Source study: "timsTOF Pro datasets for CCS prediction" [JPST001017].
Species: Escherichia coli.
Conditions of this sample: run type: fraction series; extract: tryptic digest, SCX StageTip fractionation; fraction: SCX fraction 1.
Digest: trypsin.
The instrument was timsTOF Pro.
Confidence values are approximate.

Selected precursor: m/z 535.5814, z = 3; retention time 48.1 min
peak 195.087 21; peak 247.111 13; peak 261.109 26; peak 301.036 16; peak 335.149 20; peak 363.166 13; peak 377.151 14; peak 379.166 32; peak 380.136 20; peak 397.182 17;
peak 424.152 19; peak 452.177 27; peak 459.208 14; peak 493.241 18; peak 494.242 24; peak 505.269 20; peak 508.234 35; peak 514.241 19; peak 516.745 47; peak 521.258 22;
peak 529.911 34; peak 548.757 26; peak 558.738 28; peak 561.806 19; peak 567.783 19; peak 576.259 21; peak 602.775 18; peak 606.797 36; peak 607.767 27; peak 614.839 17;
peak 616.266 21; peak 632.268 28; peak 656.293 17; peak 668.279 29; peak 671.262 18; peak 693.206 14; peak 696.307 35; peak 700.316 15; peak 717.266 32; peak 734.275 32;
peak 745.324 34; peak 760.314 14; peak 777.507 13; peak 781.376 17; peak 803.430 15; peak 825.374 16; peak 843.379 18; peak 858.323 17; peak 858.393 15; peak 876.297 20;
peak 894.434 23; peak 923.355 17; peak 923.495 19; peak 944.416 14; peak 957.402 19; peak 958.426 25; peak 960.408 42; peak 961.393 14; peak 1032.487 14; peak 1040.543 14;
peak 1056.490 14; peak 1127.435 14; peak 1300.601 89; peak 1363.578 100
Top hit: QLPDGHNFTLM(+15.99)C(+57.02)R
Chance of being right: 90%
Modifications: oxidation on M11 and carbamidomethylation on C12
Theoretical neutral mass: 1603.7235 Da
Mass error: -0.7 ppm
Bonds covered: 5 of 12
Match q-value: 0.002
From protein: Uncharacterized protein YciO (yciO, P0AFR4)
Protein positions: 58-70
Peaks accounted for: 335.149 y2, 493.241 b5-18, 529.911 prec-17^3, 576.259 y9^2, 696.307 y5, 745.324 b7-17, 825.374 y6-18, 843.379 y6, 1363.578 y11